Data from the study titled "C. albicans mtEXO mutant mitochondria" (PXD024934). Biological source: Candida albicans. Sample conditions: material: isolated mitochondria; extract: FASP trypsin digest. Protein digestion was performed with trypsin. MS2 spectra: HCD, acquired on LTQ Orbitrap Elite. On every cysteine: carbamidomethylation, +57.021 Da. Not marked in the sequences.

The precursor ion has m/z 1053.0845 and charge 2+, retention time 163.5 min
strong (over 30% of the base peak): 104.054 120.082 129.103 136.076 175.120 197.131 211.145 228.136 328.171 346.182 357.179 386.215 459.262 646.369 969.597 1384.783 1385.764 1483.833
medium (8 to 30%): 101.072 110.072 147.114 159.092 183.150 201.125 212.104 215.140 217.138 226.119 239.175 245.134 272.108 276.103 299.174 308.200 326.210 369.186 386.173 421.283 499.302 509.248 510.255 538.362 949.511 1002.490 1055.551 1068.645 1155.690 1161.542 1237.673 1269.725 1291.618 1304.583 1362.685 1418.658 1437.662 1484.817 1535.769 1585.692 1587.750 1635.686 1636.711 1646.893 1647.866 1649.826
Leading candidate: ITMLYVDNSVPLIFLPNR, very strong, 99%
Elemental formula: C98H157N23O26S; Calculated mass: 2104.1391 Da; Error: +7.3 ppm; Bond coverage: 13 of 17; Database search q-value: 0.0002; Protein match: Transcription factor ROB1 (ROB1, A0A1D8PFP2); Residues: 545-562
Fragment annotation: imm M 104.054 | imm F 120.082 | imm Y 136.076 | y1 175.120 | int PL-CO 183.150 | b2-H2O 197.131 | int PL 211.145 | int PN 212.104 | b2 215.140 | int ML-CO 217.138 | int ML 245.134 | b3-H2O 328.171 | b3 346.182 | y3-NH3 369.186 | y3 386.215 | b4 459.262 | y4 499.302 | int TMLY 509.248 | y5 646.369 | y8 969.597 | y9 1068.645 | y10 1155.690 | y11 1269.725 | y12 1384.783 | y13 1483.833 | y14 1646.893